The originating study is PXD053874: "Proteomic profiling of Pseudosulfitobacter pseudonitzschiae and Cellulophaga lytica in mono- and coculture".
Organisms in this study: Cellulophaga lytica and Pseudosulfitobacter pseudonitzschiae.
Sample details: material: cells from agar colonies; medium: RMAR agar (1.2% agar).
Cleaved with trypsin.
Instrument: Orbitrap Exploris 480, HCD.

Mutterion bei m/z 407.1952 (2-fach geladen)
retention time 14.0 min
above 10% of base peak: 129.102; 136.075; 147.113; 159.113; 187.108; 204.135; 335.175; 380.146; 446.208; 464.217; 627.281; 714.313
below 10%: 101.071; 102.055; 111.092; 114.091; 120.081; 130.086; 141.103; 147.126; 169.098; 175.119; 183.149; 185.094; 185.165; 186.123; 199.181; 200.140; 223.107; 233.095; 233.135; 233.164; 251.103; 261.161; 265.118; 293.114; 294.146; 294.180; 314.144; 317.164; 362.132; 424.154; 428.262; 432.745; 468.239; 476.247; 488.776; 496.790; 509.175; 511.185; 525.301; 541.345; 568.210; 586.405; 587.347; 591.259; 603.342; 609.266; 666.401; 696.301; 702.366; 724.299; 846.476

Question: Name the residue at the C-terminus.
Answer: K (lysine).

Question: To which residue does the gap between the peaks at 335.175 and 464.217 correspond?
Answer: Measured gap 129.042 versus residue mass 129.043: a match to glutamate (E).

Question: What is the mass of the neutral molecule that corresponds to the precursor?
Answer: Taking the proton mass 1.00728 off the m/z and then multiplying by 2 gives 812.376 Da.

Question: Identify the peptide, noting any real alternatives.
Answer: VSYEMGK
How sure: confident, 99%
Could also be: none

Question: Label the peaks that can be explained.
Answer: 714.313 [y6], 627.281 [y5], 335.175 [y3], 159.113 [a2], 129.102 [y1-18], 204.135 [y2], 464.217 [y4], 380.146 [int. SYE], 187.108 [b2], 147.113 [y1], 136.075 [Imm-Y], 446.208 [y4-18], 251.103 [int. SY], 293.114 [int. YE], 223.107 [int. SY-28], 696.301 [y6-18], 130.086 [y1-17], 186.123 [y2-18], 265.118 [int. YE-28], 314.144 [y5(2+)], 424.154 [int. YEM], 362.132 [int. SYE-18], 609.266 [y5-18], 102.055 [Imm-E], 169.098 [b2-18], 511.185 [int. SYEM], 317.164 [y3-18]

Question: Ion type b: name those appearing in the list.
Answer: b2.

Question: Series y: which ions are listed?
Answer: y1, y2, y3, y4, y5 and y6.

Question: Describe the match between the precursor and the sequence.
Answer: Calculation gives m/z 407.1942, hence an error of +2.5 ppm.